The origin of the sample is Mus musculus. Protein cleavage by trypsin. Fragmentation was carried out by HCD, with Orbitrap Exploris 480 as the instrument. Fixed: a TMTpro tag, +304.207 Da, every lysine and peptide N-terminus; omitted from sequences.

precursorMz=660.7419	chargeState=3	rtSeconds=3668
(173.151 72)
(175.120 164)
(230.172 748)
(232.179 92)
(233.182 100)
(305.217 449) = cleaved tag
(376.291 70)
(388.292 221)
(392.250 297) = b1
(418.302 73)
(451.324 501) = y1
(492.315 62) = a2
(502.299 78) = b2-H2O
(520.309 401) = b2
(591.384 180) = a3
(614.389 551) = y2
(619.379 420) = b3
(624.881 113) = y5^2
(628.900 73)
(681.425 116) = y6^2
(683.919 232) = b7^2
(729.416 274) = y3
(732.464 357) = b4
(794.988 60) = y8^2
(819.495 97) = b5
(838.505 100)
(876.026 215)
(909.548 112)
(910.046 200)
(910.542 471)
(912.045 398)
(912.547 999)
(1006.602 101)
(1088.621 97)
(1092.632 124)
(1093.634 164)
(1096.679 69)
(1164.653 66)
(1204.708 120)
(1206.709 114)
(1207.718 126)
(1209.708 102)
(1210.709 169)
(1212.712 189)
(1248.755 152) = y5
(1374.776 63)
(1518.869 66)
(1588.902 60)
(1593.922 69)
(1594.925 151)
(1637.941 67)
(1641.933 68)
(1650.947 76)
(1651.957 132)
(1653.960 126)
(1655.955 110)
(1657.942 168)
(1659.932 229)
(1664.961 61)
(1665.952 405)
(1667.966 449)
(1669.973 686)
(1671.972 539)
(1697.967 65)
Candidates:
  SQVLSKDYK - confident, 99%
Mods: only the fixed ones; Elemental formula: C71[13C]21H153N15[15N]6O25; Monoisotopic mass: 1979.1873 Da; Matched intensity: 32%; Bond coverage: 8 of 8; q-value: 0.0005; Protein: Phosphatidylinositol transfer protein alpha isoform (Pitpna, P53810); Location: 148-156; Species: Mus musculus; Precursor neutral mass: 1979.204 Da; Order not shown by the fragments: none